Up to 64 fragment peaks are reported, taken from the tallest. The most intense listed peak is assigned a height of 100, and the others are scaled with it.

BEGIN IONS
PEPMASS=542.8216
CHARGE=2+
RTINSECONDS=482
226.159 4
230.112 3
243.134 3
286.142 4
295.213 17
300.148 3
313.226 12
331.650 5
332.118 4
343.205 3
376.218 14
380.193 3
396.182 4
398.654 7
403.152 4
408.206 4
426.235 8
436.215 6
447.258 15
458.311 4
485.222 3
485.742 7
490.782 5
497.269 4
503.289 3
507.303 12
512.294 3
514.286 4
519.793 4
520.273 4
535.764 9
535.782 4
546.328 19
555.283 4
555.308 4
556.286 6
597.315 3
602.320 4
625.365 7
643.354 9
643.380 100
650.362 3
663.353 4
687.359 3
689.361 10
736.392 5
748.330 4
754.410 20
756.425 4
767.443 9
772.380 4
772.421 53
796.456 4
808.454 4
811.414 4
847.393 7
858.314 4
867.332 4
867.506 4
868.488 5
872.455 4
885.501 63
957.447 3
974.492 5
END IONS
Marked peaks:
643.38,y7
885.50,y9
772.42,y8
754.41,y8-H2O
546.33,y6
295.21,b3-H2O
447.26,y5
376.22,y4
507.30,y10^2+
313.23,b3
426.24,int. PVAGT
625.37,y7-H2O
868.49,y9-NH3
867.51,b9
243.13,int. IE
Assignment: AKIEPVAGTAK [99%]
Modifications: none
Precursor mass error: -0.1 ppm
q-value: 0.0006
Measured neutral mass: 1083.629 Da
Residues whose order the peaks leave open: G8-T9, A10-K11

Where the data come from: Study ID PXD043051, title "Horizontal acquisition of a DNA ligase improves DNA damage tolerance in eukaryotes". The sample was prepared from Adineta vaga. Digest: trypsin. The measurements were made on timsTOF Pro.